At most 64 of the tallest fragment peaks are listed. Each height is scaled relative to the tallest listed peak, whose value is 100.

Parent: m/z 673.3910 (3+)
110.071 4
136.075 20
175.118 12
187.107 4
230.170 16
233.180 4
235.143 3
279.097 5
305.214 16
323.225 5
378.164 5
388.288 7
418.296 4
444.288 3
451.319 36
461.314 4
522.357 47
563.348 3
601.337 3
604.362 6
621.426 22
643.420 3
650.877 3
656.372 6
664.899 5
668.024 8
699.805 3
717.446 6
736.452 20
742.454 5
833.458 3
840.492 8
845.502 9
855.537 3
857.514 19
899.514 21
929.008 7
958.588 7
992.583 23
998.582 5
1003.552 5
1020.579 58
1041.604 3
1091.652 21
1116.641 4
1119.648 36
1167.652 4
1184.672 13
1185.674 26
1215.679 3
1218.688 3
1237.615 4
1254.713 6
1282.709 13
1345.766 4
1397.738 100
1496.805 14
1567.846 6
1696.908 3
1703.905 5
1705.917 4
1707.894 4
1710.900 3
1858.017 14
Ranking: {"(tmtpro)-RPDIAYVYDVAK(tmtpro)": "confident"}
Calculated monoisotopic mass: 2017.1494 Da | Cleavages seen: 9 of 11 | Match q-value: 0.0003 | Source protein: Serine/threonine-protein kinase Nek7 (Nek7, Q9ES74) | Measured neutral mass: 2017.151 Da | Stretches of unproven order: P2-D3, I4-A5
Matched peaks: b_9 1397.738 | b_6 1020.579 | y_2 522.357 | y_1 451.319 | b_7 1119.648 | a_6 992.583 | y_3 621.426 | a_7 1091.652 | y_5 899.514 | y_4 736.452 | Imm-Y 136.075 | b_5 857.514 | tag ion 305.214 | b_10 1496.805 | b_8 1282.709 | b_5-NH3 840.492 | a_8 1254.713 | b_11 1567.846 | b_3-NH3 656.372 | b_6-NH3 1003.552 | internal-YD 279.097 | y_6 998.582 | internal-VYD 378.164 | b_1 461.314 | y_9 1345.766

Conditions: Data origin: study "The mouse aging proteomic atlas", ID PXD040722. Sample organism: Mus musculus. Sample conditions: strain: C57BL/6J; genotype: wild type; mixed in run: ages 6, 15, 24 and 30 months. Enzymatic digestion was performed using trypsin. The spectra were recorded on Orbitrap Fusion Lumos.